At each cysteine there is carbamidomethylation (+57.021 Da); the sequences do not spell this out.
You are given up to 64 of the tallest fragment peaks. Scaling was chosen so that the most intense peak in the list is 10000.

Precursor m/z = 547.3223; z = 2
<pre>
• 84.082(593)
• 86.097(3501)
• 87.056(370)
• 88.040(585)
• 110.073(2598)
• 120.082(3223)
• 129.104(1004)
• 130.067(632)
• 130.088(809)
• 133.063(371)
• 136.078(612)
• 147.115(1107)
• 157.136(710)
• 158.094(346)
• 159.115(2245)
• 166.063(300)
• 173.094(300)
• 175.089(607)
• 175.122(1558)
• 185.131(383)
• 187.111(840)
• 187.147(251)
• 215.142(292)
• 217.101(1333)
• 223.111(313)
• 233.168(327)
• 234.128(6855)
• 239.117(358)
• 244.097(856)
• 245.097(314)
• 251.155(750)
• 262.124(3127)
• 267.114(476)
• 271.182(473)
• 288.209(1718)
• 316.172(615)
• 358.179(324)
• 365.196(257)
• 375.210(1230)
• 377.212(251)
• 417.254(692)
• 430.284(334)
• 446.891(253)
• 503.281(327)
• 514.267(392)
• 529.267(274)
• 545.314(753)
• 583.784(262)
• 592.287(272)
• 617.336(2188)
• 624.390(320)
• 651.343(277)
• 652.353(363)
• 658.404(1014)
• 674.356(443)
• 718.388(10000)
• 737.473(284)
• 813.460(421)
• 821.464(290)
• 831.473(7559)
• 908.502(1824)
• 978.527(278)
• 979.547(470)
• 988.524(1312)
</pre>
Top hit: KDIAIKYSR
Confidence: 75%
Also possible: something unlisted (25%)
Peak labels:
<pre>
• 84.082(593) = Imm-K-17
• 86.097(3501) = Imm-L/I
• 87.056(370) = unassigned
• 88.040(585) = Imm-D
• 110.073(2598) = unassigned
• 120.082(3223) = unassigned
• 129.104(1004) = unassigned
• 130.067(632) = unassigned
• 130.088(809) = unassigned
• 133.063(371) = unassigned
• 136.078(612) = Imm-Y
• 147.115(1107) = unassigned
• 157.136(710) = unassigned
• 158.094(346) = y(1)-17
• 159.115(2245) = unassigned
• 166.063(300) = unassigned
• 173.094(300) = unassigned
• 175.089(607) = unassigned
• 175.122(1558) = y(1)
• 185.131(383) = unassigned
• 187.111(840) = unassigned
• 187.147(251) = unassigned
• 215.142(292) = unassigned
• 217.101(1333) = unassigned
• 223.111(313) = unassigned
• 233.168(327) = unassigned
• 234.128(6855) = unassigned
• 239.117(358) = unassigned
• 244.097(856) = unassigned
• 245.097(314) = unassigned
• 251.155(750) = unassigned
• 262.124(3127) = unassigned
• 267.114(476) = unassigned
• 271.182(473) = b(5)(2+)
• 288.209(1718) = unassigned
• 316.172(615) = unassigned
• 358.179(324) = unassigned
• 365.196(257) = unassigned
• 375.210(1230) = unassigned
• 377.212(251) = unassigned
• 417.254(692) = y(7)-17(2+)
• 430.284(334) = unassigned
• 446.891(253) = unassigned
• 503.281(327) = unassigned
• 514.267(392) = unassigned
• 529.267(274) = unassigned
• 545.314(753) = unassigned
• 583.784(262) = unassigned
• 592.287(272) = unassigned
• 617.336(2188) = unassigned
• 624.390(320) = unassigned
• 651.343(277) = unassigned
• 652.353(363) = unassigned
• 658.404(1014) = unassigned
• 674.356(443) = unassigned
• 718.388(10000) = unassigned
• 737.473(284) = unassigned
• 813.460(421) = unassigned
• 821.464(290) = unassigned
• 831.473(7559) = unassigned
• 908.502(1824) = unassigned
• 978.527(278) = unassigned
• 979.547(470) = unassigned
• 988.524(1312) = unassigned
</pre>

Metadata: The sample material stems from Homo sapiens. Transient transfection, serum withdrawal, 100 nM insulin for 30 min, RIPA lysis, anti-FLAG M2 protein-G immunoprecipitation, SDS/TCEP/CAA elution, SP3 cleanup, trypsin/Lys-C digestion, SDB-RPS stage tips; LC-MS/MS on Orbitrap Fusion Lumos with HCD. Recorded for this sample: strain: HEK293T; material: cells; treatment: insulin; dose: 100 nM; time: 30 min; extract: anti-FLAG immunoprecipitation. Cleavage enzyme: trypsin. Instrument: Orbitrap Fusion Lumos. Multiply charged fragments may be listed at their singly charged m/z, since the data were charge-deconvoluted.